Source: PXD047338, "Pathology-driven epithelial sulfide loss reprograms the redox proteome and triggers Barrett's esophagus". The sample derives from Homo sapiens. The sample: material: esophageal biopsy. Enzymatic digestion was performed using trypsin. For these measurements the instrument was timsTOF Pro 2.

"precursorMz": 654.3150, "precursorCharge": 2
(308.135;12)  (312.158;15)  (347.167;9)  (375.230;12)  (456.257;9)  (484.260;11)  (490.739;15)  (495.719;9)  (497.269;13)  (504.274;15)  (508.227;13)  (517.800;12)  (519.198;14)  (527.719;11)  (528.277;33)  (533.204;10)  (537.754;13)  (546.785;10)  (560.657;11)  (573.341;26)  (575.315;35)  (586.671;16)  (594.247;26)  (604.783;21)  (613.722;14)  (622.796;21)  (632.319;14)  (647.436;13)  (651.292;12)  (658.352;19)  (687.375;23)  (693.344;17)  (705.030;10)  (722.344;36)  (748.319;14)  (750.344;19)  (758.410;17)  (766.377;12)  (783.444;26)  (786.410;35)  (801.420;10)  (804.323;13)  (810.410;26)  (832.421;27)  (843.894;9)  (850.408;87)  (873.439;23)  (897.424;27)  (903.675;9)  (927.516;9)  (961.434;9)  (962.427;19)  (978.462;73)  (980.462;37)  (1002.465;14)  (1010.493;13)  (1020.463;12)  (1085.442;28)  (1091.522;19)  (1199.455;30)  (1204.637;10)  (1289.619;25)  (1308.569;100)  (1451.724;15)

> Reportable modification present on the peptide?
Yes, the following: oxidation on M6.

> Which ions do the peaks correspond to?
[(375.230, "y3"), (504.274, "y4"), (575.315, "y5"), (722.344, "y6"), (850.408, "y7"), (978.462, "y8"), (658.352, "y6-CH4SO"), (786.410, "y7-CH4SO"), (961.434, "y8-NH3"), (537.754, "y9-NH3²⁺"), (312.158, "b3-H2O")]

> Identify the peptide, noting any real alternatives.
ESLQQM(ox)AEVTR
Match confidence: near certain, 99%

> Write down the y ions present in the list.
y3, y4, y5, y6, y7 and y8.